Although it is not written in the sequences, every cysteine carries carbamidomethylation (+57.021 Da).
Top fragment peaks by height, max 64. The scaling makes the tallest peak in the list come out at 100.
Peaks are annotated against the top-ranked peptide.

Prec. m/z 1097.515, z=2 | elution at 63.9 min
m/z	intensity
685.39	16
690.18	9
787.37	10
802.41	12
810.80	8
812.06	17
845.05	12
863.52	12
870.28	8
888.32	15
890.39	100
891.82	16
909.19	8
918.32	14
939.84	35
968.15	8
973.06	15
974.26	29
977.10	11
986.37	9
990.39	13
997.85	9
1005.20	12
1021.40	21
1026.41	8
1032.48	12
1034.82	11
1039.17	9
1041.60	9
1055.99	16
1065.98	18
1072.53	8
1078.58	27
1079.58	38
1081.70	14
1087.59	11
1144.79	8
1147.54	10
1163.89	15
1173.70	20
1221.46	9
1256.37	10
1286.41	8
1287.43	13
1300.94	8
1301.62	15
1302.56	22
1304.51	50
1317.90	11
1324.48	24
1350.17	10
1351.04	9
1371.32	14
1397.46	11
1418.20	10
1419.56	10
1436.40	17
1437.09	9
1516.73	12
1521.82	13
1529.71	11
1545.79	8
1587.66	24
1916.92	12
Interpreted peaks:
y7: 890.39
y16++: 939.84
y8: 1021.40
y10: 1221.46
b12-H2O: 1286.41
b12-NH3: 1287.43
b12: 1304.51
y12-NH3: 1419.56
b14: 1587.66
b17: 1916.92
Leading candidate: SDLPTMLSQEAMPWTDIMK
Confidence: 0.99
Elemental formula: C95H152N22O31S3
Matched intensity: 29%
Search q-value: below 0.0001
Measured neutral mass: 2193.015 Da

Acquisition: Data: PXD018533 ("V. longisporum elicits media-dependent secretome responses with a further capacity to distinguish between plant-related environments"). The sample originates from Verticillium longisporum. Conditions of this sample: strain: Vl43; material: culture supernatant (exoproteome); medium: simulated xylem medium; time: 4 days in test medium after 4 days pre-culture. Peptides were generated by digestion with trypsin. Precursors were fragmented using CID; instrument: LTQ Orbitrap Velos. Low-resolution MS/MS; allow 0.5 m/z on fragment masses.